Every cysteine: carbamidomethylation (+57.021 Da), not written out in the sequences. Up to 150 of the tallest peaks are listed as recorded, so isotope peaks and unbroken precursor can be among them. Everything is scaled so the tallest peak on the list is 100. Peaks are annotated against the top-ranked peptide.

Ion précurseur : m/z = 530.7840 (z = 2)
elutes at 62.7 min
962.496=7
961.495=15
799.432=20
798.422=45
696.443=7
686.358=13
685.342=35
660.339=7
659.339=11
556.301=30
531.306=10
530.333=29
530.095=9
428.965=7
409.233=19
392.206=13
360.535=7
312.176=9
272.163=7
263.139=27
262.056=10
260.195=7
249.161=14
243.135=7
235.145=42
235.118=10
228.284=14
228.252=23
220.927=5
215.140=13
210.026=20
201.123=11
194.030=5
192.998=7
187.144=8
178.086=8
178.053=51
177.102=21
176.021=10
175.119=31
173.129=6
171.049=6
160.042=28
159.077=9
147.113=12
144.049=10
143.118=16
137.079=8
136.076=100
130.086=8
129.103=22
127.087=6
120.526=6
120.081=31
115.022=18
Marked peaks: {"175.119": "y1", "312.176": "y2", "409.233": "y3", "556.301": "y4", "685.342": "y5", "798.422": "y6", "961.495": "y7", "263.139": "b2", "392.206": "y3-NH3", "235.145": "a2", "215.140": "internal-LE-CO", "235.118": "internal-PH", "243.135": "internal-LE", "120.081": "imm F", "136.076": "imm Y", "137.079": "imm Y isotope", "799.432": "y6 isotope", "962.496": "y7 isotope"}
Possible peptides:
#1 VYLEFPHR - firm
Calculated monoisotopic mass: 1059.5502 Da | Precursor mass error: +3.1 ppm | Intensity explained: 50% | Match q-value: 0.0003 | Precursor neutral mass: 1059.553 Da

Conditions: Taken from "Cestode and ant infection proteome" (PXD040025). Source organism: Temnothorax nylanderi. enzyme=trypsin. These are HCD spectra acquired on Q Exactive HF.